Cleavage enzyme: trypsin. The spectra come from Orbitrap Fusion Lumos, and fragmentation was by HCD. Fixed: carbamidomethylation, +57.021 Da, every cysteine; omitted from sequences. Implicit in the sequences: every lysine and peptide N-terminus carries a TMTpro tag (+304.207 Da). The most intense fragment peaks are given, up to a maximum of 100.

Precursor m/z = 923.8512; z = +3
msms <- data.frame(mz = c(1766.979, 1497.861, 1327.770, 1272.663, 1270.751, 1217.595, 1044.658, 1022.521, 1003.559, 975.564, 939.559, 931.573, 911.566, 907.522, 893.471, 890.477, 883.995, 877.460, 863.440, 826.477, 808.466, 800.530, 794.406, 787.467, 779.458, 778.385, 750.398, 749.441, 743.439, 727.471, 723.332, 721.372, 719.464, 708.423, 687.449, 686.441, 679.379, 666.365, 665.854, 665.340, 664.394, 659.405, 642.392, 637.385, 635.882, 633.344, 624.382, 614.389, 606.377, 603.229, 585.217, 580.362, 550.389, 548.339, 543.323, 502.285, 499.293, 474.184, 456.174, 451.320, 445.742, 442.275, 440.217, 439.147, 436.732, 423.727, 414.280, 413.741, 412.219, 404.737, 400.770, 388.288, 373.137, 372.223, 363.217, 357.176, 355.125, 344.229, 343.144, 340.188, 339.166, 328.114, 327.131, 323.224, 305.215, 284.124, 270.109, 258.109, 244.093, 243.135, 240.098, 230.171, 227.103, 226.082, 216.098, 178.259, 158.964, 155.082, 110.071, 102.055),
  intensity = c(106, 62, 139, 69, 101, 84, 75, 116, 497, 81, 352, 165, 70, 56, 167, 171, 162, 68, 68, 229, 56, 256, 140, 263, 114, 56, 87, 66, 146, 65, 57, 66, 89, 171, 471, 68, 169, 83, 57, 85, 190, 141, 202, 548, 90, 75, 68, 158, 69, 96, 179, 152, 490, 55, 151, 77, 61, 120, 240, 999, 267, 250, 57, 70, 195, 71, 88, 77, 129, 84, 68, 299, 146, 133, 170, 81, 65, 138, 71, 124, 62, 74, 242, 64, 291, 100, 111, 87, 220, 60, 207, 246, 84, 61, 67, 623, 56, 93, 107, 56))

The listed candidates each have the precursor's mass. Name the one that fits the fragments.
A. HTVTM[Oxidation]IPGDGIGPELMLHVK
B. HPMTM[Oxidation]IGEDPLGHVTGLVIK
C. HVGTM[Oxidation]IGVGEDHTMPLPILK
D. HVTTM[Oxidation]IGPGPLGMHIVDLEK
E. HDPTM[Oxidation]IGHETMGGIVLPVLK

Option A, HTVTM[Oxidation]IPGDGIGPELMLHVK.

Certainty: 0.99
Annotation: 451.320 y1, 550.389 y2, 687.449 y3, 344.229 y3²⁺, 800.530 y4, 400.770 y4²⁺, 931.573 y5, 1044.658 y6, 1270.751 y8, 635.882 y8²⁺, 1327.770 y9, 664.394 y9²⁺, 749.441 y11²⁺, 1766.979 y14, 883.995 y14²⁺, 442.275 b1, 543.323 b2, 642.392 b3, 743.439 b4, 372.223 b4²⁺, 890.477 b5, 445.742 b5²⁺, 1003.559 b6, 502.285 b6²⁺, 1272.663 b9, 665.340 b10²⁺, 750.398 b12²⁺, 863.440 b14²⁺, 624.382 b3-H2O, 363.217 b4-H2O²⁺, 826.477 b5-CH4SO, 436.732 b5-H2O²⁺, 939.559 b6-CH4SO, 414.280 a1, 614.389 a3, 975.564 a6, 155.082 internal-PG, 227.103 internal-PE, 243.135 internal-EL, 270.109 internal-PGD, 284.124 internal-GPE, 327.131 internal-PGDG, 340.188 internal-PEL, 440.217 internal-PGDGI, 721.372 internal-PELMLH, 102.055 imm(E), 110.071 imm(H), 305.215 whole tag